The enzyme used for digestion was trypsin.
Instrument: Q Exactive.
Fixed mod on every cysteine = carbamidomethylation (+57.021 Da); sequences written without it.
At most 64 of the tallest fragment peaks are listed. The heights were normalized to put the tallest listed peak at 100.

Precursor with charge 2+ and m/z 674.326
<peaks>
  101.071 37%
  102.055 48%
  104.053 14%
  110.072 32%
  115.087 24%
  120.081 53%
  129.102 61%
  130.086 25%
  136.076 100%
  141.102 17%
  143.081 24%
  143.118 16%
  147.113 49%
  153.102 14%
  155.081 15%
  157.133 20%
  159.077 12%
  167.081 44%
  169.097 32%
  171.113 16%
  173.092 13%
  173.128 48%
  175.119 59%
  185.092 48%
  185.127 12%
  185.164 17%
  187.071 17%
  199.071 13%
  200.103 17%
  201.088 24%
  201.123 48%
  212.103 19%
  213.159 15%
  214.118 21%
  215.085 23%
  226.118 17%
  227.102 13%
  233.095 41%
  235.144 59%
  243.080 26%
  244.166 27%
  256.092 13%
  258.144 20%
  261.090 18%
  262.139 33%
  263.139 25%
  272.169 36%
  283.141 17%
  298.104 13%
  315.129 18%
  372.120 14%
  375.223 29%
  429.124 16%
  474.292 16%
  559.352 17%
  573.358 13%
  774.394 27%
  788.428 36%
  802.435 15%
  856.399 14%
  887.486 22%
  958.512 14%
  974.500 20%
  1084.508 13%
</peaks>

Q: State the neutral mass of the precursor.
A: The expression (m/z − 1.00728) × 2 evaluates to 1346.637 Da.

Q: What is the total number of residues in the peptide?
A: It has 12 residues.

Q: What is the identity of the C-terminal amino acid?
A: That is lysine (K).

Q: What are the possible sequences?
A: EMEADQAVVLDK (prob. 99%)

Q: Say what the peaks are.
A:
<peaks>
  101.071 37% Imm-Q
  102.055 48% a1+
  104.053 14% Imm-M
  110.072 32% unassigned
  115.087 24% unassigned
  120.081 53% unassigned
  129.102 61% y1-H2O+
  130.086 25% y1-NH3+
  136.076 100% unassigned
  141.102 17% unassigned
  143.081 24% unassigned
  143.118 16% unassigned
  147.113 49% y1+
  153.102 14% unassigned
  155.081 15% unassigned
  157.133 20% unassigned
  159.077 12% unassigned
  167.081 44% unassigned
  169.097 32% unassigned
  171.113 16% unassigned
  173.092 13% unassigned
  173.128 48% unassigned
  175.119 59% unassigned
  185.092 48% unassigned
  185.127 12% unassigned
  185.164 17% unassigned
  187.071 17% unassigned
  199.071 13% unassigned
  200.103 17% unassigned
  201.088 24% unassigned
  201.123 48% unassigned
  212.103 19% unassigned
  213.159 15% unassigned
  214.118 21% unassigned
  215.085 23% unassigned
  226.118 17% unassigned
  227.102 13% unassigned
  233.095 41% a2+
  235.144 59% unassigned
  243.080 26% b2-H2O+
  244.166 27% unassigned
  256.092 13% unassigned
  258.144 20% unassigned
  261.090 18% b2+
  262.139 33% y2+
  263.139 25% unassigned
  272.169 36% unassigned
  283.141 17% unassigned
  298.104 13% unassigned
  315.129 18% int(ADQ)
  372.120 14% b3-H2O+
  375.223 29% y3+
  429.124 16% unassigned
  474.292 16% y4+
  559.352 17% unassigned
  573.358 13% y5+
  774.394 27% unassigned
  788.428 36% unassigned
  802.435 15% unassigned
  856.399 14% unassigned
  887.486 22% y8+
  958.512 14% y9+
  974.500 20% unassigned
  1084.508 13% unassigned
</peaks>

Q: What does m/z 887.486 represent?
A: The ion observed at m/z 887.486 is y8+. It represents the last 8 residues (DQAVVLDK), charge 1+.

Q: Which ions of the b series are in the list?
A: b2.